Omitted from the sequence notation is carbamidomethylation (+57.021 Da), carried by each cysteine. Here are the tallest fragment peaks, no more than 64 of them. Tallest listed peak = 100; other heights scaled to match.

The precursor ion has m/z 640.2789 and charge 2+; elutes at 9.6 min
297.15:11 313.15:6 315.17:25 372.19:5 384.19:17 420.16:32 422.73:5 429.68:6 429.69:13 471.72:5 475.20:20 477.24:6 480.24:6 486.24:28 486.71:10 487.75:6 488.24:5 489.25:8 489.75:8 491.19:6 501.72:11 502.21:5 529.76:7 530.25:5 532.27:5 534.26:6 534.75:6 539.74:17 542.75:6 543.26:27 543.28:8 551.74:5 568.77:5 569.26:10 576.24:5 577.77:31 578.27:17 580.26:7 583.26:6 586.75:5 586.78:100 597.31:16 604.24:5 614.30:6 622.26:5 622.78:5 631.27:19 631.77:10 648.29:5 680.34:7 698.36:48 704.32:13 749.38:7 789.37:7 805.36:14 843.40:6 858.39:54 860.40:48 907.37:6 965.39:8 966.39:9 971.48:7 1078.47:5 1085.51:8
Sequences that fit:
#1 NSLCTGRAP[Oxidation]QC 70%
Fragment ions:
860.40 b8
420.16 y3
315.17 b3
475.20 b4
631.27 precursor-H2O 2+
539.74 y9 2+
805.36 y7
704.32 y6
297.15 b3-H2O
631.77 precursor-NH3 2+
966.39 y8 iso1
965.39 y8
789.37 b7
313.15 AP[Oxidation]Q internal
583.26 y10 2+
542.75 b10-NH3 2+
491.19 y4
1078.47 y9
576.24 b5

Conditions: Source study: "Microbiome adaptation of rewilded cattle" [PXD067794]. Derived from Bos taurus. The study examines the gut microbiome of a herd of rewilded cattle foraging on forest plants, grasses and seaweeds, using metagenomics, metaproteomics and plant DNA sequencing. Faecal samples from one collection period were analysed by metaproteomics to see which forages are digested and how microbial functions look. Sample details: material: feces; setting: rewilded free-ranging herd, forest and coastal foraging; extract: microbial cell protein, in-gel tryptic digest. Digestion: trypsin. The instrument in this experiment was timsTOF Pro.